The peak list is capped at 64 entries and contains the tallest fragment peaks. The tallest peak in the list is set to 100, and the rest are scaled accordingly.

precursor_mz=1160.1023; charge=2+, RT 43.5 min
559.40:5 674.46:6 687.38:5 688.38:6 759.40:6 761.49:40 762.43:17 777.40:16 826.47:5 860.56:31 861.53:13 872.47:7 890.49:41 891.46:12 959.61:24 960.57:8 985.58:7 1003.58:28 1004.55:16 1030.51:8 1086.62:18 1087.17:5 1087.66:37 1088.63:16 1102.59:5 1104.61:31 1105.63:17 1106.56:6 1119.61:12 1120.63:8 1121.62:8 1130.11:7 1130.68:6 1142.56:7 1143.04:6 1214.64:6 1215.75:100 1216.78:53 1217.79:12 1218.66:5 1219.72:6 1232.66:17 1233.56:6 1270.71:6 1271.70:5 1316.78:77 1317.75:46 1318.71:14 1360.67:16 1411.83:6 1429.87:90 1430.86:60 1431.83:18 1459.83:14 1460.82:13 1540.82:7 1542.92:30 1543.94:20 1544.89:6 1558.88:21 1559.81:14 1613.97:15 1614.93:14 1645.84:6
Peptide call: AM(+15.99)LQDMAILTGAQVVSDELGLK
Certainty: tentative
Close rivals: AMLQDM(+15.99)AILTGAQVVSDELGLK, doubtful
Positional isomers that this scan does not fully resolve.
Protein's organism: Bifidobacterium longum
Fragment assignments, taking the likeliest candidate:
y5 559.40
y6 674.46
y7 761.49
y8 860.56
y9 959.61
y10 1087.66
y12 1215.75
y13 1316.78
y14 1429.87
y15 1542.92
y16 1613.97
b7 777.40
b8 890.49
b9 1003.58
b10 1104.61
b12 1232.66
b13 1360.67
b14 1459.83
b15 1558.88
b16 1645.84
y14-H2O 1411.83
b6-H2O 688.38
b7-H2O 759.40
b8-H2O 872.47
b9-H2O 985.58
b10-H2O 1086.62
b12-H2O 1214.64
b15-H2O 1540.82
y7 isotope 762.43
y8 isotope 861.53
b8 isotope 891.46
y9 isotope 960.57
b9 isotope 1004.55
y10 isotope 1088.63
b10 isotope 1105.63
y12 isotope 1216.78
b12 isotope 1233.56
y13 isotope 1317.75
y14 isotope 1430.86
b14 isotope 1460.82
y15 isotope 1543.94
b15 isotope 1559.81
y16 isotope 1614.93

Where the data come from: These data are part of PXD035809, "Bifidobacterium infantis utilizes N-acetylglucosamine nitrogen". Species in the dataset: Bifidobacterium longum subsp. infantis and Bifidobacterium longum subsp. infantis ATCC 15697 = JCM 1222 = DSM 20088. Protease for the digest: trypsin. Data were collected on Orbitrap Fusion. Low-resolution MS/MS; allow 0.5 m/z on fragment masses.